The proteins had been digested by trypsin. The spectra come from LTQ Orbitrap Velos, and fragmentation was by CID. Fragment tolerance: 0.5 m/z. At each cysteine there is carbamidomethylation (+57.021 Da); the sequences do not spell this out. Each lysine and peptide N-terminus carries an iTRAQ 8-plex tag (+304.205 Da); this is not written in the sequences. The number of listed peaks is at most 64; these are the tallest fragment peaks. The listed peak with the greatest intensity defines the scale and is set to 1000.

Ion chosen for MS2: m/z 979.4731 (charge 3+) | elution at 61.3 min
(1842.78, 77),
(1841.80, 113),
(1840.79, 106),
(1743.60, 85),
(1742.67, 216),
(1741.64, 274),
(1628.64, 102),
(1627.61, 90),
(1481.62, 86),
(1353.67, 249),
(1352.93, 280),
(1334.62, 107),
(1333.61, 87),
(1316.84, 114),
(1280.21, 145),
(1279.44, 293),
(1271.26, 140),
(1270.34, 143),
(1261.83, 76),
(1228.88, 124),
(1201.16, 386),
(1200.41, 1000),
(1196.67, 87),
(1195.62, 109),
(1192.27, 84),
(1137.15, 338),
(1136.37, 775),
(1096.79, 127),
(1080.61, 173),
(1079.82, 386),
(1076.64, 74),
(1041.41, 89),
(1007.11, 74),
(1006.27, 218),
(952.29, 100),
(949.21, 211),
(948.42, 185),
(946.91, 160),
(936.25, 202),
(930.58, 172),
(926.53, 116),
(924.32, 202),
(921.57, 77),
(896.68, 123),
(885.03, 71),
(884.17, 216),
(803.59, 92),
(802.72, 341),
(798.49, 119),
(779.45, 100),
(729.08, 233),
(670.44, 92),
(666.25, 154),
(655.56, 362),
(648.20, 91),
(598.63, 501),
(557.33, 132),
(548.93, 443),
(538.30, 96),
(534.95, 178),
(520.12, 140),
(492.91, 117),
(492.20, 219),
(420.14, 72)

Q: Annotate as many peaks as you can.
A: b(1) at 420.14, b(6)²⁺ at 492.20, y(5) at 538.30, b(7)²⁺ at 548.93, b(2) at 557.33, b(8)²⁺ at 598.63, b(9)²⁺ at 655.56, y(6) at 666.25, b(3) at 670.44, b(10)²⁺ at 729.08, y(7) at 779.45, b(4) at 798.49, b(11)²⁺ at 802.72, b(12)²⁺ at 884.17, y(8) or b(5) at 926.53, b(13)²⁺ at 948.42, b(14)²⁺ at 1006.27, y(9) at 1041.41, b(15)²⁺ at 1079.82, b(7) at 1096.79, b(16)²⁺ at 1136.37, b(8) at 1195.62, b(8) isotope at 1196.67, b(17)²⁺ at 1200.41, b(18)²⁺ at 1228.88, b(19)-H2O²⁺ at 1270.34, b(19)²⁺ at 1279.44, y(11) at 1333.61, b(20)²⁺ at 1352.93, y(13) at 1627.61, y(13) isotope at 1628.64, y(14) at 1741.64, y(14) isotope at 1742.67, y(15) at 1840.79, y(15) isotope at 1841.80

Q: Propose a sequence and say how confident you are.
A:
  DHLQQGIVNFM[Oxidation]YEDFLQGTM[Oxidation]TI | 0.99

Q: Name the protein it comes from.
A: Grancalcin (Predicted) (Gca, A6HLW1, Rattus norvegicus), residues 199 to 220.